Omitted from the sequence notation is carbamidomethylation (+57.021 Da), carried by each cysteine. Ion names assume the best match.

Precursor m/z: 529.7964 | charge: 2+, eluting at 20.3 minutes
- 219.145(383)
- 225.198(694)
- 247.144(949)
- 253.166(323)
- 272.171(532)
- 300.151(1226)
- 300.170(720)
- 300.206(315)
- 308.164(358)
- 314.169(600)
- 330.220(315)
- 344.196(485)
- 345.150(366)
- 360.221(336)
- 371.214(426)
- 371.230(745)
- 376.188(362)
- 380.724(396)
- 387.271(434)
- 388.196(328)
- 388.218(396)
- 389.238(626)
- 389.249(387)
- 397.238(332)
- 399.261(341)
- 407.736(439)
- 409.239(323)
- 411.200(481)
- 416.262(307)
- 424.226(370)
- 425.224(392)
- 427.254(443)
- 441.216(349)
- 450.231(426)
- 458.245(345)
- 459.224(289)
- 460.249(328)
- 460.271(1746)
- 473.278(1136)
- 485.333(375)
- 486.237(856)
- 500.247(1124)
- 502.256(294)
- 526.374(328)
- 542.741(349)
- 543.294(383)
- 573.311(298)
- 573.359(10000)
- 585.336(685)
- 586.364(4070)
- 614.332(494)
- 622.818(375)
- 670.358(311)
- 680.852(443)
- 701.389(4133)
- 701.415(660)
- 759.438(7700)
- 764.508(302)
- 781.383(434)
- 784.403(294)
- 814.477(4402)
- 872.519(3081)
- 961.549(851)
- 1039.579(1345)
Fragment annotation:
m/z 389.238: y3 +EIK
m/z 460.271: y4 +A
m/z 573.359: y5 +I
m/z 759.438: y6 +W
m/z 872.519: y7 +L
m/z 300.151: b3 +GEL
m/z 486.237: b4 +W
m/z 670.358: b6 +IA
m/z 371.230: y3-H2O
m/z 371.214: y6-H2O++
m/z 781.383: b7-H2O
m/z 300.170: internal LW
m/z 314.169: internal IAE
m/z 427.254: internal IAEI
m/z 500.247: internal WIAE
Best match: GELWIAEIK (confidence 99%)
Modified residues: none; Calculated monoisotopic mass: 1057.5808 Da; Matched intensity: 47%; Source protein: 25S rRNA (adenine(645)-N(1))-methyltransferase (RRP8, P38961); Protein positions: 294-302; Organism: Saccharomyces cerevisiae

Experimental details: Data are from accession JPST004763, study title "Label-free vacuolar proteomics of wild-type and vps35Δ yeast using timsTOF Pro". The analysed material came from Saccharomyces cerevisiae. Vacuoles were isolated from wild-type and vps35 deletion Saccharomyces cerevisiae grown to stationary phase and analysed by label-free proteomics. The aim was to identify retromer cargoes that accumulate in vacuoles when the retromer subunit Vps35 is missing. The sample: strain: BY4741; material: isolated vacuoles; genotype: vps35 deletion; time: stationary phase. Proteins were digested with trypsin. The peptides were measured on timsTOF Pro.